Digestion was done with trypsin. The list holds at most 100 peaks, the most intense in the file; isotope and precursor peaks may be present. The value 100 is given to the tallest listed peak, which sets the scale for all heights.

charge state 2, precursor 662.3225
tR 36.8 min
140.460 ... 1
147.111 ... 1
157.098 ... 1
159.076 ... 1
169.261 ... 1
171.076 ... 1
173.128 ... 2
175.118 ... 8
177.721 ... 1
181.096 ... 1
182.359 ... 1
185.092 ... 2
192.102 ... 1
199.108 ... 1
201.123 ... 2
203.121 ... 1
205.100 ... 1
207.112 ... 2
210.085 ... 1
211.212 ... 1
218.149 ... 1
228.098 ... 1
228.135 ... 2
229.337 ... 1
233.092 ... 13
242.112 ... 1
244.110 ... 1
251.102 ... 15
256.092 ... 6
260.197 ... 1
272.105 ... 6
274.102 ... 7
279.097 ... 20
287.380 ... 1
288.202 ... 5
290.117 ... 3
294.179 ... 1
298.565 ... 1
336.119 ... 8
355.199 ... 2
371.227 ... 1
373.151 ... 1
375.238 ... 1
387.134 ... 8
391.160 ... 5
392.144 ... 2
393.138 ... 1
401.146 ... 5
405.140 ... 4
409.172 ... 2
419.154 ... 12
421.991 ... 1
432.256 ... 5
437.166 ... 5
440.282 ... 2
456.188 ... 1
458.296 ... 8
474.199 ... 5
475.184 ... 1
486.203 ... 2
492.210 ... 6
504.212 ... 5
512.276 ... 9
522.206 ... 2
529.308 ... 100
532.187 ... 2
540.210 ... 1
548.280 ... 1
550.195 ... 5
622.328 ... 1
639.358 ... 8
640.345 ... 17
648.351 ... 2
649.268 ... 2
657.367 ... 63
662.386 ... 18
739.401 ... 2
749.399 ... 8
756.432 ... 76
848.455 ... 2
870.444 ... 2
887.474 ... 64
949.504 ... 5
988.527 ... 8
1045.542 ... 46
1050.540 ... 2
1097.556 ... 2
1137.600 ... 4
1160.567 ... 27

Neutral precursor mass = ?
In daltons, 1322.630, from (m/z − 1.00728) × 2.

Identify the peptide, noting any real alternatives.
  YDGTMVQPGSIR 99%

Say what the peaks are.
159.076 internal GT
173.128 internal SI-28
175.118 y1
201.123 internal SI
228.135 internal VQ
242.112 internal PGS
251.102 a2
256.092 internal DGT-18
272.105 internal GTM-18
274.102 internal DGT
279.097 b2
288.202 y2
290.117 internal GTM
336.119 b3
355.199 internal PGSI
375.238 y3
405.140 internal DGTM
409.172 a4
419.154 b4-18
432.256 y4
437.166 b4
512.276 y5-17
529.308 y5
550.195 b5-18
639.358 y6-18
640.345 y6-17
649.268 b6-18
657.367 y6
739.401 y7-17
756.432 y7
870.444 y8-17
887.474 y8
988.527 y9
1045.542 y10
1160.567 y11

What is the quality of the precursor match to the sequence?
theoretical_mz=662.3217; error=+1.2 ppm.